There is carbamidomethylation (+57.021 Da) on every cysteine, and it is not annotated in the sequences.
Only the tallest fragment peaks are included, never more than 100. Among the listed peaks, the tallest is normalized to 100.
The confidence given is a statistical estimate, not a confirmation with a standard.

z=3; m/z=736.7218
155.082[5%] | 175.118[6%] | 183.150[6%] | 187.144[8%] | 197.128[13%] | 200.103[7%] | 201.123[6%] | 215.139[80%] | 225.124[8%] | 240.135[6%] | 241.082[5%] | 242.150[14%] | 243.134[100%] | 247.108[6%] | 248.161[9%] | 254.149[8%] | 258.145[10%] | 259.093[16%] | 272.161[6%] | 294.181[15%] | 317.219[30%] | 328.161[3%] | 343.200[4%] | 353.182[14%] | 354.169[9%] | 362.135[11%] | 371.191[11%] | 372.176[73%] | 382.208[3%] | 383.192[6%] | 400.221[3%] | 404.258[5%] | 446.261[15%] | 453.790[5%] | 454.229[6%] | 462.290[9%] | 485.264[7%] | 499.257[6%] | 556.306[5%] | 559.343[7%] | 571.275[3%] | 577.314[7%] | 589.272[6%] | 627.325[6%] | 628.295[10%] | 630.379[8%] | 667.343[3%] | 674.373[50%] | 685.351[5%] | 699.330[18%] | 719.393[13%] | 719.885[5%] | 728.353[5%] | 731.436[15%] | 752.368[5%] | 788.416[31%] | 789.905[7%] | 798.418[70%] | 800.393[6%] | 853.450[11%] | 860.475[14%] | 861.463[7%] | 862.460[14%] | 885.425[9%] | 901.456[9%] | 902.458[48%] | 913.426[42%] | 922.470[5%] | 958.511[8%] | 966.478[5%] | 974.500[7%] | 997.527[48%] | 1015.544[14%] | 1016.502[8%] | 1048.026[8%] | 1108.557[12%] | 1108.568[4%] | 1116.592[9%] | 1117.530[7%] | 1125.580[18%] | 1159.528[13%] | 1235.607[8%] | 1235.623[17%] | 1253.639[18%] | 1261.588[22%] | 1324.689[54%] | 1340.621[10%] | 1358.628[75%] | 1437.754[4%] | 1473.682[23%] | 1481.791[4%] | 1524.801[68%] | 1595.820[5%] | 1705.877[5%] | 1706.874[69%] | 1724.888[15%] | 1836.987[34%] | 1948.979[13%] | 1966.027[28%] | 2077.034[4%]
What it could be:
1. IEELQASLAQQHETALEGLK (prob. 99%)
Mods: none | Elemental formula: C95H158N26O34 | Precursor error: +0.1 ppm | Intensity explained: 61% | Cleavages seen: 18 of 19 | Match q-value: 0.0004 | Neutral mass: 2207.144 Da
Peak annotations: 243.134 [b2], 215.139 [a2], 372.176 [b3], 798.418 [y15++], 1706.874 [y16-NH3], 1524.801 [y14], 1324.689 [y12], 997.527 [y9], 1836.987 [y17], 317.219 [y3], 1966.027 [y18], 1125.580 [y10], 1253.639 [y11], 1235.623 [y11-H2O], 259.093 [internal EE], 446.261 [y4], 731.436 [y7], 862.460 [y16++], 353.182 [internal ELQ-H2O], 242.150 [internal LQ], 860.475 [y8], 719.393 [y13++], 1948.979 [b18], 371.191 [internal ELQ], 853.450 [y16-H2O++], 354.169 [b3-H2O], 630.379 [y6], 254.149 [internal ASL-H2O], 1048.026 [y19++], 225.124 [b2-H2O], 789.905 [b14++], 200.103 [internal QA], 974.500 [y18-H2O++], 485.264 [b4], 559.343 [y5], 201.123 [internal SL], 272.161 [internal ASL], 627.325 [y11++], 1595.820 [y15], 241.082 [internal EE-H2O], 966.478 [b18-NH3++], 1705.877 [y16-H2O], 1108.568 [y10-NH3], 1437.754 [y13], 343.200 [internal ASLA], 2077.034 [y19-H2O], 667.343 [b6-NH3], 328.161 [internal AQQ], 400.221 [internal LQAS]

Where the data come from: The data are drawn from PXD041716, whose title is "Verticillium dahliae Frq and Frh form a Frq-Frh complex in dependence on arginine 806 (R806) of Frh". The sample was obtained from Verticillium dahliae JR2. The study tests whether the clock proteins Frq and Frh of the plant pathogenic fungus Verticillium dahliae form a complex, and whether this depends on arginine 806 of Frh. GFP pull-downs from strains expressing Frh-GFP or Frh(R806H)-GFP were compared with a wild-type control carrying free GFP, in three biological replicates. Conditions of this sample: strain: JR2; material: mycelium; medium: simulated xylem medium; time: 2 days; extract: GFP pull-down eluate. For digestion, trypsin was used. Instrument used: Q Exactive HF. Charge deconvolution was applied to those fragments whose charge was readable.